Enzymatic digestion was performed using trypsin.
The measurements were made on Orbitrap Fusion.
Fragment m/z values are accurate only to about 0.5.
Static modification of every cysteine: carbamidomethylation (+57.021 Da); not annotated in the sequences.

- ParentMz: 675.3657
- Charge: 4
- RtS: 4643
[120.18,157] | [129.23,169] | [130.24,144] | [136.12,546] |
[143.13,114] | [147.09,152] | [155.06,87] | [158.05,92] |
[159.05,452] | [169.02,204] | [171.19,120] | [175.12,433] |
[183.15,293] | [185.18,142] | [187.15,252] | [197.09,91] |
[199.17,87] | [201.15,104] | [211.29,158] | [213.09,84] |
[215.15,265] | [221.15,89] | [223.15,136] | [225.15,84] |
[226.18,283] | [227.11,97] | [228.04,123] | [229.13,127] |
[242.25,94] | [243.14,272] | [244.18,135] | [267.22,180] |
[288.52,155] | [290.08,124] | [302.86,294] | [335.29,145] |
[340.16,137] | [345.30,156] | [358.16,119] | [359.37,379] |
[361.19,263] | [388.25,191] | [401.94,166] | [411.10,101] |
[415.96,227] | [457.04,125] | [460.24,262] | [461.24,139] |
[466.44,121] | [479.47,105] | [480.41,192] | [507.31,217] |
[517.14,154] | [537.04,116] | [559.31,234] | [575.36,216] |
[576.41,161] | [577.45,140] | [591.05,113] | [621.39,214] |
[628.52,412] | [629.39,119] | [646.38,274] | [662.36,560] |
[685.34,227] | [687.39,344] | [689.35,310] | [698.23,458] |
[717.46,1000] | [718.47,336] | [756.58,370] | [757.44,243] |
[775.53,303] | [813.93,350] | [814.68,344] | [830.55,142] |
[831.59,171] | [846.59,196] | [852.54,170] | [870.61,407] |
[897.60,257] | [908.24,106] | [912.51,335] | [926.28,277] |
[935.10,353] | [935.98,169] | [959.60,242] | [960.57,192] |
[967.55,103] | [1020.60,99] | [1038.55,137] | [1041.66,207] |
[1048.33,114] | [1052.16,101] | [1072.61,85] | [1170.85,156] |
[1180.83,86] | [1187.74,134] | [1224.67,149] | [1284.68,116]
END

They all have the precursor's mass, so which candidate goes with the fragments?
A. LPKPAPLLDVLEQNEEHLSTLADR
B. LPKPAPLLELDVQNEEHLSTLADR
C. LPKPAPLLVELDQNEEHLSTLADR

B.

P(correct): 99%
Assigned peaks:
175.12 → y1
183.15 → a2
290.08 → y2
302.86 → b6 2+
359.37 → b7 2+
361.19 → y3
388.25 → y7 2+
415.96 → b8 2+
480.41 → b9 2+
507.31 → b5
575.36 → y5
662.36 → y6
717.46 → b7
718.47 → b7 M+1
756.58 → y13 2+
775.53 → y7
813.93 → y14 2+
830.55 → b8
870.61 → y15 2+
912.51 → y8
935.10 → y16 2+
959.60 → b9
1041.66 → y9
1048.33 → y18 2+
1072.61 → b10
1180.83 → y21 2+
1187.74 → b11
1284.68 → y11